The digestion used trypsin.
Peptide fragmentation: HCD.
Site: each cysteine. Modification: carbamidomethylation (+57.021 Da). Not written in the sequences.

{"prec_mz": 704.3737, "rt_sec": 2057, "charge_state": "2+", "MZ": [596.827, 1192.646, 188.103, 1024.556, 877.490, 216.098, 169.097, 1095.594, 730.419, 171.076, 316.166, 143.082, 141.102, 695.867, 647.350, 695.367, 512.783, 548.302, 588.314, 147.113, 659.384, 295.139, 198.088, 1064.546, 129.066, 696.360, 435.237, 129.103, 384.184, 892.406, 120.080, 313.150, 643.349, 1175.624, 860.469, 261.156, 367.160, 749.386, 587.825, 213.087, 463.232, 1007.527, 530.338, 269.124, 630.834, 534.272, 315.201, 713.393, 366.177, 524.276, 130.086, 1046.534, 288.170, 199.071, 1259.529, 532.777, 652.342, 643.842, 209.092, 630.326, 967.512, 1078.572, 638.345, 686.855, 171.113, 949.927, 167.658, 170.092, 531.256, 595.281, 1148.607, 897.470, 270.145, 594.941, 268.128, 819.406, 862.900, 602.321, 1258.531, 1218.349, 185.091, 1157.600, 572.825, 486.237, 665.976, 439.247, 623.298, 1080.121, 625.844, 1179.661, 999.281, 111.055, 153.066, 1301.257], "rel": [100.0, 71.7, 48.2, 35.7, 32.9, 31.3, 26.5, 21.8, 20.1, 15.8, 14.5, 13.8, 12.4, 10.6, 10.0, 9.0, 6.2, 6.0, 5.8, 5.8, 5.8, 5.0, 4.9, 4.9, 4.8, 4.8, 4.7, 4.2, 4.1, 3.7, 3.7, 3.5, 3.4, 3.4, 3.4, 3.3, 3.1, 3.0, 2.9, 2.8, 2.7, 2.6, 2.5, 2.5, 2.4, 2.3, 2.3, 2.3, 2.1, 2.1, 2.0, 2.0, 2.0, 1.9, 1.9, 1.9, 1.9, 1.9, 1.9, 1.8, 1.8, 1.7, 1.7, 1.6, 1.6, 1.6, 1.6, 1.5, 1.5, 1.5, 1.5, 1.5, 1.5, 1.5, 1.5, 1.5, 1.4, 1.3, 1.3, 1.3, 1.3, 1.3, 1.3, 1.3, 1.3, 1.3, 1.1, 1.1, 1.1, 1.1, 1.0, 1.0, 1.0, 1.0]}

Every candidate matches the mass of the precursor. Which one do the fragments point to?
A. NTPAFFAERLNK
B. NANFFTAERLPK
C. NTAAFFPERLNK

A (NTPAFFAERLNK). The counts of b and y ions that match are 18 for A, 2 for B and 8 for C.

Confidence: firm
What each peak is: 596.827 = y(10) 2+, 1192.646 = y(10), 188.103 = a(2), 1024.556 = y(8), 877.490 = y(7), 216.098 = b(2), 169.097 = internal PA, 1095.594 = y(9), 730.419 = y(6), 316.166 = internal PAF, 141.102 = internal PA-CO, 695.867 = precursor-H2O 2+ isotope, 647.350 = y(11) 2+, 695.367 = precursor-H2O 2+, 512.783 = y(8) 2+, 548.302 = y(9) 2+, 588.314 = y(10)-NH3 2+, 147.113 = y(1), 659.384 = y(5), 295.139 = b(3)-H2O, 198.088 = b(2)-H2O, 129.103 = y(1)-H2O, 384.184 = b(4), 120.080 = imm(F), 313.150 = b(3), 1175.624 = y(10)-NH3, 860.469 = y(7)-NH3, 261.156 = y(2), 367.160 = b(4)-NH3, 587.825 = y(10)-H2O 2+, 463.232 = internal PAFF, 1007.527 = y(8)-NH3, 530.338 = y(4), 534.272 = internal PAFFA, 713.393 = y(6)-NH3, 366.177 = b(4)-H2O, 130.086 = y(1)-NH3, 199.071 = b(2)-NH3, 1078.572 = y(9)-NH3, 638.345 = y(11)-H2O 2+, 531.256 = b(5), 270.145 = internal TPA, 439.247 = y(7) 2+